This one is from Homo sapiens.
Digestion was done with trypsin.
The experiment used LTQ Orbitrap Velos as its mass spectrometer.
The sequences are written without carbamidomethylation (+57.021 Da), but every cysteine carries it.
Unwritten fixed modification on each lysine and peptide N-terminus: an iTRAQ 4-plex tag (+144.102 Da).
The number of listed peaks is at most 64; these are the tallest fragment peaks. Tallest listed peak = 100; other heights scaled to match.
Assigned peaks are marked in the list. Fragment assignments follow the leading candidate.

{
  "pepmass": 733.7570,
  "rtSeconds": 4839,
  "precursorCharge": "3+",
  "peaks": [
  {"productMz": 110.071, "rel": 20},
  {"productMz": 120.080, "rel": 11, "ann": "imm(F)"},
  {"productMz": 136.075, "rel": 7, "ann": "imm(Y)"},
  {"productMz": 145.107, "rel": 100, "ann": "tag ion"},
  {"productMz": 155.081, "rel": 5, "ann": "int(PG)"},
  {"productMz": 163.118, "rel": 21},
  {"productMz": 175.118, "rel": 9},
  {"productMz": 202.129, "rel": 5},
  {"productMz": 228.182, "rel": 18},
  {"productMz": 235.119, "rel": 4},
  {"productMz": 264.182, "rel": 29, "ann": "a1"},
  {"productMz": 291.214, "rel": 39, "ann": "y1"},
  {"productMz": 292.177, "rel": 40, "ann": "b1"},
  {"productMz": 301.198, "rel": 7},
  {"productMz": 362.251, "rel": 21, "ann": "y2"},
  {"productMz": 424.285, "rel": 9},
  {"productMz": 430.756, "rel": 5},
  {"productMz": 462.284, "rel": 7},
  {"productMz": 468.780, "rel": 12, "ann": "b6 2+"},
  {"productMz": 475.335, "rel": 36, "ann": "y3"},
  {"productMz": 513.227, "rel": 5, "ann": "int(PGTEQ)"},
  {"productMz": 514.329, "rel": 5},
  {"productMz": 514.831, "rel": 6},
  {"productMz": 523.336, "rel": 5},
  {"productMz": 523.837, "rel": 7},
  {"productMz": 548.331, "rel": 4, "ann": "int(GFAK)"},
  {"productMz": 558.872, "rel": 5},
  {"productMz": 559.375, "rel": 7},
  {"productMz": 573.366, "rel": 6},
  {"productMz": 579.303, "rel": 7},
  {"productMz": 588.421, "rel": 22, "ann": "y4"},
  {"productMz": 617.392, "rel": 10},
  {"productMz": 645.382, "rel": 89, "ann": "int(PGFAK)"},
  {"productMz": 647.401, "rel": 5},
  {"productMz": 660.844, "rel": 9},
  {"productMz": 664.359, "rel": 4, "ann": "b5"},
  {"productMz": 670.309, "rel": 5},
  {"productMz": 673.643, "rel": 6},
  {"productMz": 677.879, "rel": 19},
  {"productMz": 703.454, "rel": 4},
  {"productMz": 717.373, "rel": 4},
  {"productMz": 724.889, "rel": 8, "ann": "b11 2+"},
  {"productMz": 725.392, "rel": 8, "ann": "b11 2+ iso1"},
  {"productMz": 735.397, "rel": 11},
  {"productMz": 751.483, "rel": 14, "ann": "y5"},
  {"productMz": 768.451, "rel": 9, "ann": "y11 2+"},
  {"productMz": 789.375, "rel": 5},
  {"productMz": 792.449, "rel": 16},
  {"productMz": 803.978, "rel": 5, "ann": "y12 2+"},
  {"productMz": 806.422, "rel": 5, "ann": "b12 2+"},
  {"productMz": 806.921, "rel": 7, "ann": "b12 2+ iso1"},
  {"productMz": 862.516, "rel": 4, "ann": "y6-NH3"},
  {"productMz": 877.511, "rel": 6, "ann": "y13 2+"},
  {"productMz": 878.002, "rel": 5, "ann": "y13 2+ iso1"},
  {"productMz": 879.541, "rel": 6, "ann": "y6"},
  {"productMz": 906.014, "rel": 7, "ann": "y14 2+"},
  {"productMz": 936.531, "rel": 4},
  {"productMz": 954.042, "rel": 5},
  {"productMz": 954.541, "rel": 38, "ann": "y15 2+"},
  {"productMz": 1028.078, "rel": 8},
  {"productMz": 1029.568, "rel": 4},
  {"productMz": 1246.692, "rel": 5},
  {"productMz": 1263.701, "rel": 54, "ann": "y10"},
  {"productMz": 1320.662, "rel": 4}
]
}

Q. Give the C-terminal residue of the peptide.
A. Lysine (K)

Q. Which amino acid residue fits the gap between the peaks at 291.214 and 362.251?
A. Gap of 71.037 observed, consistent with residue mass 71.037 for alanine (A).

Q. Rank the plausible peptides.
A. {"FPGFAKPGTEQYLLAK": "99%"}

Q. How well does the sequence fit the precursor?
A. Calculation gives m/z 733.7561, hence an error of +1.2 ppm.

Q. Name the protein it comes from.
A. Sorting nexin-9 (SNX9, Q9Y5X1), residues 208 to 223.

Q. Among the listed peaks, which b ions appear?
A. b1, b5, b6, b11 and b12.